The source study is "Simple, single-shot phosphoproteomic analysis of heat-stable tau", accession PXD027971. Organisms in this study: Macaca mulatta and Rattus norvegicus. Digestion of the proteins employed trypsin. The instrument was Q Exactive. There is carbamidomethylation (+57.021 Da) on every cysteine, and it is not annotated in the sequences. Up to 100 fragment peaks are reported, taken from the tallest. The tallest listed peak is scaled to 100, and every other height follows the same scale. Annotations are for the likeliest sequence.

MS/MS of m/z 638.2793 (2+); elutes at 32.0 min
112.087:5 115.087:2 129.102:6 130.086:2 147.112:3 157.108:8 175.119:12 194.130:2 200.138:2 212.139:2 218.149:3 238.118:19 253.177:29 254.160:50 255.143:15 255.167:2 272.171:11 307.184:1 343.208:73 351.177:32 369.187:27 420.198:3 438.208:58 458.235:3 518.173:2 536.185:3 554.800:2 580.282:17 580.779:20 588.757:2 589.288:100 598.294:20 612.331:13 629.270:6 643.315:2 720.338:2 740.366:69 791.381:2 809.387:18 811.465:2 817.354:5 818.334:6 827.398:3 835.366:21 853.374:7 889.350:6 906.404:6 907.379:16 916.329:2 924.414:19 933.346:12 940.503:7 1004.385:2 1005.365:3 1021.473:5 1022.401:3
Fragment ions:
  175.119 y1
  272.171 y2
  343.208 y3
  458.235 y4
  643.315 y6
  740.366 y7
  1022.401 y9
  254.160 b2
  369.187 b3
  536.185 b4
  933.346 b8
  1004.385 b9
  157.108 y1-H2O
  255.143 y2-NH3
  809.387 y8-H3PO4
  889.350 y8-H2O
  924.414 y9-H3PO4
  1005.365 y9-NH3
  1021.473 y10-H3PO4
  351.177 b3-H2O
  438.208 b4-H3PO4
  518.173 b4-H2O
  720.338 b7-H3PO4
  835.366 b8-H3PO4
  906.404 b9-H3PO4
  589.288 precursor-H3PO4 2+
  629.270 precursor-H2O 2+
  112.087 imm. R-NH3
What it could be:
- RPDS(ph)PGQDAPR (confident)
Modifications: phosphorylation on S4; Elemental formula: C48H79N18O21P; Explained intensity: 74%; Bonds covered: 8 of 10; Source protein: APC membrane recruitment protein 2 (Amer2, A0A0G2JWK6); Position in protein: 240-250; Species: Rattus norvegicus; Precursor neutral mass: 1274.544 Da; Stretches of unproven order: R1-P2, G6-Q7